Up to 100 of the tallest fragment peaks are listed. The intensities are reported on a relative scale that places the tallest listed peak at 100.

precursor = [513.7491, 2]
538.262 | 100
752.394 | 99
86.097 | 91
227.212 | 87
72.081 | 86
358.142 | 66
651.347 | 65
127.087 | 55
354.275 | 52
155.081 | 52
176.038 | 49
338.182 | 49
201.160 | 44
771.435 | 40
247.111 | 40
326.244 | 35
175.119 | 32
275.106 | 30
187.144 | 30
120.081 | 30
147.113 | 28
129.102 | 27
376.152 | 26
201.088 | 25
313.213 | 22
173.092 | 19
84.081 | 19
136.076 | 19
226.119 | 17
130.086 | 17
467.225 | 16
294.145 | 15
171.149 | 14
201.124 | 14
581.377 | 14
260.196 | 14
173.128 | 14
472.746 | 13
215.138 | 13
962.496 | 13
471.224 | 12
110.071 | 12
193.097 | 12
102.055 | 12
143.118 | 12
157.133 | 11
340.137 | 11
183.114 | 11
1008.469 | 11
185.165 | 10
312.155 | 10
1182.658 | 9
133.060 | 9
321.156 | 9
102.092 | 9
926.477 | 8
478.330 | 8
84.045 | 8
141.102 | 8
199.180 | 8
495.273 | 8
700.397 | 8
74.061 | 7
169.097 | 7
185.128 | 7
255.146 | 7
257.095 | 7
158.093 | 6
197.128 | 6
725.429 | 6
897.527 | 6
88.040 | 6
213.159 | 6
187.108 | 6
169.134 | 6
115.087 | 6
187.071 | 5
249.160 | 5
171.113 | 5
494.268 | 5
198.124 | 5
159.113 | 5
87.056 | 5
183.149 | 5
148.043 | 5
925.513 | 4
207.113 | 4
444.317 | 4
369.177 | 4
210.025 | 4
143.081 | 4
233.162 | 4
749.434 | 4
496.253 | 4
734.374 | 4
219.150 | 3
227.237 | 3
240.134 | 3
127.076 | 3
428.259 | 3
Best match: [+27.9949]-M[+15.9949]VTIAEYR
P(correct): 0.90
Mods: formylation on the N-terminus and oxidation on M1
Chemical formula: C44H71N11O15S
Calculated monoisotopic mass: 1025.4852 Da
Intensity explained: 52%
Observed mass: 1025.484 Da
Stretches of unproven order: none
Annotation: [(175.119, "y1"), (338.182, "y2"), (467.225, "y3"), (538.262, "y4"), (651.347, "y5"), (752.394, "y6"), (176.038, "b1"), (275.106, "b2"), (376.152, "b3"), (158.093, "y1-17"), (321.156, "y2-17"), (257.095, "b2-18"), (312.155, "b3-64"), (358.142, "b3-18"), (471.224, "b4-18"), (148.043, "a1"), (247.111, "a2"), (157.133, "internal IA-28"), (173.092, "internal AE-28"), (173.128, "internal VT-28"), (183.114, "internal VT-18"), (185.128, "internal IA"), (187.144, "internal TI-28"), (197.128, "internal TI-18"), (201.088, "internal AE"), (201.124, "internal VT"), (215.138, "internal TI"), (72.081, "imm. V"), (74.061, "imm. T"), (84.045, "imm. E-18"), (86.097, "imm. L/I"), (102.055, "imm. E"), (136.076, "imm. Y")]

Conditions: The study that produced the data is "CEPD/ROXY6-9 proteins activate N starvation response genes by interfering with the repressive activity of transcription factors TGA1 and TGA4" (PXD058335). In terms of species, the sample is from Arabidopsis thaliana. The sample: strain: Col-0; material: root; treatment: biotin 150 µM, 1 h; extract: streptavidin pull-down of biotinylated proteins. Digested with trypsin. The experiment used Q Exactive HF as its mass spectrometer. The peak lists were processed by MaxQuant, which moves fragments of known charge to their 1+ m/z.